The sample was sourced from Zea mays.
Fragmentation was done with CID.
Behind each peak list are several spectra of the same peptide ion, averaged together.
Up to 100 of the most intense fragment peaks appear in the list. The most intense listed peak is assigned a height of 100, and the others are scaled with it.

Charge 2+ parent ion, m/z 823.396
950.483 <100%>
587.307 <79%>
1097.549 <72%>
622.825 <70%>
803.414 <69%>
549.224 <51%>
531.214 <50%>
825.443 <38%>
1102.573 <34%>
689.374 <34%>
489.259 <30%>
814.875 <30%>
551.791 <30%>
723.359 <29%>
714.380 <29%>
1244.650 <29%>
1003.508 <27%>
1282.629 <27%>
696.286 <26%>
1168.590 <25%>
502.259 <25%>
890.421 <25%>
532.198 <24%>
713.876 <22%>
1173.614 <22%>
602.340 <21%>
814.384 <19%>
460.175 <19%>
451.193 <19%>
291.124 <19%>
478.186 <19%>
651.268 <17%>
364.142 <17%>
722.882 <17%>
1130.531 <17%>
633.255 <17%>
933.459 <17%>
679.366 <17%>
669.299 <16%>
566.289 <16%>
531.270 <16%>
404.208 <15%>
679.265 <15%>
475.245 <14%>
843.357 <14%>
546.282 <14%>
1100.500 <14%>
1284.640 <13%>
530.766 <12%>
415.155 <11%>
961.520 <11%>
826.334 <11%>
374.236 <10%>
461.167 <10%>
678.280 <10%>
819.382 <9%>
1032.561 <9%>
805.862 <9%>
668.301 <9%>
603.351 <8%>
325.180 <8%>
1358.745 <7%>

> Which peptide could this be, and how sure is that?
EAYNAFFNSLDQVK (confident, 99%)

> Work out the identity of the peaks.
374.24  y3
489.26  y4
602.34  y5
689.37  y6
803.41  y7
950.48  y8
1097.55  y9
1168.59  y10
1282.63  y11
364.14  b3
478.19  b4
549.22  b5
696.29  b6
843.36  b7
933.46  y8-NH3
460.18  b4-H2O
461.17  b4-NH3
531.21  b5-H2O
532.20  b5-NH3
678.28  b6-H2O
679.27  b6-NH3
826.33  b7-NH3
668.30  a6
814.38  precursor-H2O++
814.88  precursor-NH3++
603.35  y5 iso1